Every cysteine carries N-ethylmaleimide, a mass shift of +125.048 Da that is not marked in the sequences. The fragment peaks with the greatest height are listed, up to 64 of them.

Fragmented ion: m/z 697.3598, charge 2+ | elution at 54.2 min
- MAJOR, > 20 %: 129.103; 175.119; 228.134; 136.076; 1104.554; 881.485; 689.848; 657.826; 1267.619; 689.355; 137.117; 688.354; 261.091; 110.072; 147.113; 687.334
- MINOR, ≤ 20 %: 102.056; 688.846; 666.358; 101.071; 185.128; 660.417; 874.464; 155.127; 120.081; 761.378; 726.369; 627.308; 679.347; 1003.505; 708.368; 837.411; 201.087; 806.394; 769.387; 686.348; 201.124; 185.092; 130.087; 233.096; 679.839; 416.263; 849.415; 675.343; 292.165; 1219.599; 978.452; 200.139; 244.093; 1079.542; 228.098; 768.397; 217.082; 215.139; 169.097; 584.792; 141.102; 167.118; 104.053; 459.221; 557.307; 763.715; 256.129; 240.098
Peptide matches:
#1 GTRLEQ[Deamidated]YEQIR [near certain]
Modified residues: deamidation on Q6
Formula: C59H96N18O21
Calculated monoisotopic mass: 1392.6997 Da
Intensity explained: 23%
Cleavages seen: 6 of 10
From protein: Inositol-3-phosphate synthase (Inos, O97477)
Measured neutral mass: 1392.705 Da
Marked peaks: 175.12 (y1), 136.08 (immonium Y), 688.35 (parent-H2O++), 102.06 (immonium E), 688.85 (parent-NH3++), 101.07 (immonium Q), 708.37 (y5), 837.41 (y6), 686.35 (b6), 416.26 (y3), 849.42 (b7), 1219.60 (b10), 978.45 (b8), 1079.54 (y8), 557.31 (b5)

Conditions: Material from Drosophila melanogaster was analysed. Experimental condition: strain: S2R+; material: cells; silac mix: Hakai knockdown (heavy) vs lacZ control knockdown (light), forward. The protein sample was treated with trypsin for digestion. Instrument: Q Exactive Plus, HCD.